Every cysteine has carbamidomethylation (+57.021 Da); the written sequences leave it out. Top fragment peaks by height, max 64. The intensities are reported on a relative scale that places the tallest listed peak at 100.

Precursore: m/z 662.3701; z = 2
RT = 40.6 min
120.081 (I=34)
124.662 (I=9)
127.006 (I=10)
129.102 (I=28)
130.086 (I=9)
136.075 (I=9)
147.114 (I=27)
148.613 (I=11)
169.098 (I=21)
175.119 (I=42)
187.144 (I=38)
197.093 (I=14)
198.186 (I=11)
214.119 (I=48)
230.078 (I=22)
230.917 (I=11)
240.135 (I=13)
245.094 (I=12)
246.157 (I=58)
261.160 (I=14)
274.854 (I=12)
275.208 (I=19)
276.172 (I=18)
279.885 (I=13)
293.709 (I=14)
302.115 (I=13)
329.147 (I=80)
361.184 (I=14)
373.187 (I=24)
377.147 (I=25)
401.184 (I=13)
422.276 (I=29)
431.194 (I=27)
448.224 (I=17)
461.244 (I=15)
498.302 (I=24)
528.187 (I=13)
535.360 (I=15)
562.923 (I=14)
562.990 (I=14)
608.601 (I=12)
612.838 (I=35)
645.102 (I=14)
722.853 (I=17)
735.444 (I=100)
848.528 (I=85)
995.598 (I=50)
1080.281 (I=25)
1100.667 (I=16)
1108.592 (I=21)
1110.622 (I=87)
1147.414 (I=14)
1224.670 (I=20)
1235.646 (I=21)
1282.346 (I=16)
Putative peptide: VNDFLAEIFKK
Certainty: almost certain, 99%
Other candidates: none found
Modified residues: none
Molecular formula: C63H98N14O17
Calculated mass: 1322.7234 Da
Error: +1.7 ppm
Share of listed intensity explained: 57%
Bond coverage: 9 of 10
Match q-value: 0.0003
Taxon: Homo sapiens
Measured neutral mass: 1322.726 Da
Residues whose order the peaks leave open: A6-E7
What each peak is:
y6 735.444
y9 1110.622
y7 848.528
b3 329.147
y8 995.598
b2 214.119
y10^2 612.838
F immonium 120.081
y3 422.276
y1-H2O 129.102
y1 147.114
internal NDF 377.147
y8^2 498.302
internal ND 230.078
y10 1224.670
y2 275.208
internal FK 276.172
internal FLAE 461.244
y4 535.360
b2-NH3 197.093
internal FL 261.160
y1-NH3 130.086

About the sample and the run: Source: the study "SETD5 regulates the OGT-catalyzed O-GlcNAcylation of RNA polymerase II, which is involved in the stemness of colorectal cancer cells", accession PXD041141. The sample derives from Homo sapiens. Anti-FLAG immunoprecipitation of SETD5, SDS-PAGE band excision, in-gel tryptic digestion; nanoLC C18 on an Orbitrap Fusion Lumos with HCD and oxonium-ion-triggered EThcD, data-dependent acquisition. Proteolysis: trypsin. Peptides were fragmented with HCD and the spectra were recorded on Orbitrap Fusion Lumos.